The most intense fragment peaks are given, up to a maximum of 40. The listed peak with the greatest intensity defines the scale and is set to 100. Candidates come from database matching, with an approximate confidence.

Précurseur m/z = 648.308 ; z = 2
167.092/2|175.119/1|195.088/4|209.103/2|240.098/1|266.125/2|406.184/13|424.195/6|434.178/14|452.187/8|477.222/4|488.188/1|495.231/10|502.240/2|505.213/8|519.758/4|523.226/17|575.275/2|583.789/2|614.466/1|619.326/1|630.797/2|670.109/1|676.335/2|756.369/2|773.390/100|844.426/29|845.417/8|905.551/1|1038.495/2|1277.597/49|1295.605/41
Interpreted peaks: y(1) +R (175.119); y(6) (619.326); y(7) +G (676.335); y(8) +P (773.390); y(9) +A (844.426); y(11) +GH (1038.495); y(11) 2+ (519.758); y(12) 2+ +Q (583.789); b(4) (452.187); b(5) +A (523.226); y(8)-NH3 (756.369); y(12)-NH3 2+ (575.275); b(2)-H2O (240.098); b(4)-H2O (434.178); b(5)-H2O (505.213); a(4) (424.195); a(5) (495.231); p (1295.605); internal GH-CO (167.092); internal GH (195.088); internal HA (209.103); internal GHA (266.125)
Best candidate: EQGHAPGGTSQAR
Estimated probability: 99%
PTMs: none | Calculated monoisotopic mass: 1294.6014 Da | Bond coverage: 7 of 12 | From protein: Insulin-like growth factor 2 mRNA-binding protein 2 (IGF2BP2, Q9Y6M1) | Location: 178-190 | Observed mass: 1294.601 Da | Stretches of unproven order: G3-H4, G8-A12

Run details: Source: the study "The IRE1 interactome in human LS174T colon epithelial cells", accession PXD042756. Taxonomy: Homo sapiens. The sample: strain: LS174T; material: colon epithelial cell line. Protein digestion was performed with trypsin. The peptides were measured on Q Exactive. Fragments with a clear isotope pattern were recalculated as singly charged ions.